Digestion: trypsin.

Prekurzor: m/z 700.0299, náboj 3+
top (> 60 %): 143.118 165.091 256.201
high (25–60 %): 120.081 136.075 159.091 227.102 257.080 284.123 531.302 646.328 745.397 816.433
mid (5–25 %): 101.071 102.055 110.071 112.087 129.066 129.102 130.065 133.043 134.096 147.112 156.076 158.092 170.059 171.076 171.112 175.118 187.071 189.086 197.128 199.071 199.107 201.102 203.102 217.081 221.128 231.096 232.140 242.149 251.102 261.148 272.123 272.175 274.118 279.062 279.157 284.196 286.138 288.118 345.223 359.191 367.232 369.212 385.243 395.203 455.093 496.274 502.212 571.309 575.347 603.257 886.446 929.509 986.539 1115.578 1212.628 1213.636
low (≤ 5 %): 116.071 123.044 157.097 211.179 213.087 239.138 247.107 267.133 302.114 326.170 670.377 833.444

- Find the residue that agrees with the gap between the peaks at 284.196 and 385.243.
  Subtraction gives 101.047, which matches the residue mass of threonine (T) (101.048).

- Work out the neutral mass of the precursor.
  2097.068 Da. Working: subtract the proton mass 1.00728 from the m/z, then multiply by 3.

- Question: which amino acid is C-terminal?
  It is arginine (R).

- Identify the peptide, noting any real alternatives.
  [Carbamidomethyl]-LITEGVDTPEGLAVDWIGR
Conf.: 90%

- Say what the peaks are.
  175.118 = y_1+, 232.140 = y_2+, 345.223 = y_3+, 531.302 = y_4+, 646.328 = y_5+, 745.397 = y_6+, 816.433 = y_7+, 929.509 = y_8+, 986.539 = y_9+, 1115.578 = y_10+, 1212.628 = y_11+, 171.112 = b_1+, 284.196 = b_2+, 385.243 = b_3+, 571.309 = b_5+, 670.377 = b_6+, 886.446 = b_8+, 158.092 = y_1-NH3+, 367.232 = b_3-H2O+, 496.274 = b_4-H2O+, 143.118 = a_1+, 256.201 = a_2+, 129.102 = internal-GV-CO, 157.097 = internal-GV, 187.071 = internal-EG, 189.086 = internal-DT-CO, 199.071 = internal-DT-H2O, 199.107 = internal-TP, 203.102 = internal-TE-CO, 213.087 = internal-TE-H2O, 217.081 = internal-DT, 227.102 = internal-PE, 231.096 = internal-TE, 242.149 = internal-GLA, 272.123 = internal-GVD, 274.118 = internal-DW-CO, 284.123 = internal-PEG, 286.138 = internal-EGV, 288.118 = internal-TEG, 302.114 = internal-DW, 102.055 = imm E, 112.087 = imm R-NH3, 159.091 = imm W, 1213.636 = y_11+ M+1

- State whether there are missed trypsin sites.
  Zero.